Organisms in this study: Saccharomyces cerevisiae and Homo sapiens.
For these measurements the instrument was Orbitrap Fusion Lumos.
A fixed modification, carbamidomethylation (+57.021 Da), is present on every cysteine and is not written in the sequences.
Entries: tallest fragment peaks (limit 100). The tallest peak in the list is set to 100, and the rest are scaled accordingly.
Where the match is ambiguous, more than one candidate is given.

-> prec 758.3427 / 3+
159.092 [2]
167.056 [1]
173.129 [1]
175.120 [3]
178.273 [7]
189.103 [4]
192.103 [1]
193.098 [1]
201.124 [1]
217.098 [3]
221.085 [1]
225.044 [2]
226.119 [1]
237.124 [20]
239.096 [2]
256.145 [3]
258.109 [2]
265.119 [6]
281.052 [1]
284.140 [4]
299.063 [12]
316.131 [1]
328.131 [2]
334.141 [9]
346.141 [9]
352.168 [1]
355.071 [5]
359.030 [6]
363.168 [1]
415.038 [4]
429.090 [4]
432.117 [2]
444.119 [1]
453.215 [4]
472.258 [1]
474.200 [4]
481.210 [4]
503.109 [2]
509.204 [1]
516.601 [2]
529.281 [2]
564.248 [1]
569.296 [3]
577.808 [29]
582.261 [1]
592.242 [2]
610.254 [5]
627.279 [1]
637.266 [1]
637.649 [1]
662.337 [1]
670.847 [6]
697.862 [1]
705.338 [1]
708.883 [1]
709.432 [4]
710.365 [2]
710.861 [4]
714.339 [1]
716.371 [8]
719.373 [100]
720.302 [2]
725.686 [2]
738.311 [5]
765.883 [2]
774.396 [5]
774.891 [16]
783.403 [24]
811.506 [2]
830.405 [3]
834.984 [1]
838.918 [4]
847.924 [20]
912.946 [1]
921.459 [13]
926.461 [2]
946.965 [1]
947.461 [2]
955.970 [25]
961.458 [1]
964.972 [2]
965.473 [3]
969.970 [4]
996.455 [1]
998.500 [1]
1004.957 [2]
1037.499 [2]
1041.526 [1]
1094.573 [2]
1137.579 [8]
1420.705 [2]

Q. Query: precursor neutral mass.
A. 2272.006 Da. Working: subtract the proton mass 1.00728 from the m/z, then multiply by 3.

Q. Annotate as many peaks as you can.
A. 175.120 = y1 | 716.371 = y7 | 472.258 = y9++ | 529.281 = y10++ | 577.808 = y11++ | 670.847 = y12++ | 719.373 = y13++ | 783.403 = y14++ | 847.924 = y15++ | 921.459 = y16++ | 1004.957 = y17++ | 265.119 = b2 | 432.117 = b3 | 1137.579 = y11-NH3 | 569.296 = y11-NH3++ | 662.337 = y12-NH3++ | 1420.705 = y13-NH3 | 710.365 = y13-H2O++ | 710.861 = y13-NH3++ | 774.396 = y14-H2O++ | 774.891 = y14-NH3++ | 838.918 = y15-H2O++ | 912.946 = y16-NH3++ | 955.970 = y17-H3PO4++ | 1037.499 = y18-H3PO4++ | 334.141 = b3-H3PO4 | 481.210 = b4-H3PO4 | 610.254 = b5-H3PO4 | 738.311 = b6-H3PO4 | 237.124 = a2 | 725.686 = precursor-H3PO4+++ | 226.119 = internal QP | 256.145 = internal PW-CO | 258.109 = internal EQ | 284.140 = internal PW | 444.119 = internal S[+79.9663]FE | 159.092 = Imm-W

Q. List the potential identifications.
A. TYS[+79.9663]FEQPWPNARPATQSGR
Reliability: 99%
Other contenders: none

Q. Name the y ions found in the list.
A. y1, y7, y9, y10, y11, y12, y13, y14, y15, y16 and y17.